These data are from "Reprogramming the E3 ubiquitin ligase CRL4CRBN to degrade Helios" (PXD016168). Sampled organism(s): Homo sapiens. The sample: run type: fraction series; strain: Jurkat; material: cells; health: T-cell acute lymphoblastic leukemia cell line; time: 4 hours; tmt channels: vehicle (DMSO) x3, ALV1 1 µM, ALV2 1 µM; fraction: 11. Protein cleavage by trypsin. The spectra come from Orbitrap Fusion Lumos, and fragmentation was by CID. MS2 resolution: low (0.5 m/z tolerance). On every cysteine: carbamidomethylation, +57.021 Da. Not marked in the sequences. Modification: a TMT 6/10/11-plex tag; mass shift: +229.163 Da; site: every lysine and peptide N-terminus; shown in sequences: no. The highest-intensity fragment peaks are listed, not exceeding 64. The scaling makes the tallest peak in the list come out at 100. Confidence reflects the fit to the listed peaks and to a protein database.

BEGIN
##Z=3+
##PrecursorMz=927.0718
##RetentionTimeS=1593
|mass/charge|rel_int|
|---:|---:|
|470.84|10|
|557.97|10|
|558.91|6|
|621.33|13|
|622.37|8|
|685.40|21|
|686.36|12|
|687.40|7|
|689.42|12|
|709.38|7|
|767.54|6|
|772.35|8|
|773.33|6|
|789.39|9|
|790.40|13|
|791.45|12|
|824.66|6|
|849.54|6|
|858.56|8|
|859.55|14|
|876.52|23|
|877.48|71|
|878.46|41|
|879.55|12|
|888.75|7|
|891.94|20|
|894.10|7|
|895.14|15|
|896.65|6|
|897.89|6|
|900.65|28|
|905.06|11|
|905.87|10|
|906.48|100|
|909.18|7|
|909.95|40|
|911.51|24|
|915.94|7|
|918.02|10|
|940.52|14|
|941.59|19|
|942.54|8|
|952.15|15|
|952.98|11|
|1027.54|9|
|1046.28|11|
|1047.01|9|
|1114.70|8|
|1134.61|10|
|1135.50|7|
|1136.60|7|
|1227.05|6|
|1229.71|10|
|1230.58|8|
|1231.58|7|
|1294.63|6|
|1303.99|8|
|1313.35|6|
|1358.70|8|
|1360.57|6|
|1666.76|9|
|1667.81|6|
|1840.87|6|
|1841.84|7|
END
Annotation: [(685.40, "y5"), (772.35, "y6 +S"), (940.52, "y8 +PA"), (470.84, "y8++"), (1027.54, "y9 +S"), (1114.70, "y10 +S"), (557.97, "y10++"), (1358.70, "y12 +ED"), (952.15, "y17++"), (1046.28, "y19++ +TS"), (689.42, "b5"), (790.40, "b6 +T"), (877.48, "b7 +S"), (1134.61, "b9 +PC"), (859.55, "b7-H2O"), (824.66, "b14-H2O++"), (911.51, "b16-H2O++"), (849.54, "a7"), (1229.71, "y11 or b22-H2O++"), (686.36, "y5 13C"), (878.46, "b7 13C"), (1135.50, "b9 13C")]
Candidates, best first:
#1 VSTGDTSPCGTEEDSSPASPM(ox)HER 0.90
Explained intensity: 40% | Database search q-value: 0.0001 | Source protein: Uncharacterized protein KIAA0930 (KIAA0930, Q6ICG6) | Residues: 261-284 | Organism: Homo sapiens | Precursor neutral mass: 2778.194 Da | Residues whose order the peaks leave open: V1-D5, P8-C9, G10-E12, E13-D14, P17-A18, P20-R24